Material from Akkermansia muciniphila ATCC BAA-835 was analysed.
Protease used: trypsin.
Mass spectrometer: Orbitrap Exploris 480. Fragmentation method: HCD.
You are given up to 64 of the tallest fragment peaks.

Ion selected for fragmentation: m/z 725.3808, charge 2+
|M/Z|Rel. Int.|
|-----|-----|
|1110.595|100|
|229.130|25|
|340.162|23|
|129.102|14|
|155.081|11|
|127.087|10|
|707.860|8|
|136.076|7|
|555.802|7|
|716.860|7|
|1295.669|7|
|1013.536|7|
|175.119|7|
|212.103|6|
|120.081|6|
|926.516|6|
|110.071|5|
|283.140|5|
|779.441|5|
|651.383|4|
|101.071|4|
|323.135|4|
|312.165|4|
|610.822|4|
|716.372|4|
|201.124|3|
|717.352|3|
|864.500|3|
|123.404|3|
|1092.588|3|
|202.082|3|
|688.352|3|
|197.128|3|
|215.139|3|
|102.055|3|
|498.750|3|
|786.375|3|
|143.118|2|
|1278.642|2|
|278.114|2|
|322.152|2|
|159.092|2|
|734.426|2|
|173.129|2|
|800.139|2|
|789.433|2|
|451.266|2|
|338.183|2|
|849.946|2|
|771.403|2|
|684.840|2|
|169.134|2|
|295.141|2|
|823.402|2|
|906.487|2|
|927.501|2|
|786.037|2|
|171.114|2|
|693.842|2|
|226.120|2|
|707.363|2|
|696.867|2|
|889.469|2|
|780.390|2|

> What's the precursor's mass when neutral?
1448.747 Da, i.e. (m/z − 1.00728) × 2.

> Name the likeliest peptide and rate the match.
1. GPGQPSFQSLLYR [0.99]

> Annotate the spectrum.
1110.595 y9 | 340.162 b4 | 155.081 b2 | 127.087 a2 | 136.076 imm Y | 555.802 y9²⁺ | 716.860 prec-NH3²⁺ | 1295.669 y11 | 1013.536 y8 | 175.119 y1 | 212.103 b3 | 120.081 imm F | 926.516 y7 | 283.140 int. PGQ | 779.441 y6 | 651.383 y5 | 101.071 imm Q | 323.135 b4-NH3 | 312.165 a4 | 610.822 y10-H2O²⁺ | 716.372 prec-H2O²⁺ | 201.124 int. SL | 1092.588 y9-H2O | 688.352 y12-NH3²⁺ | 1278.642 y11-NH3 | 322.152 b4-H2O | 173.129 int. SL-CO | 451.266 y3 | 338.183 y2 | 226.120 int. QP | 696.867 y12²⁺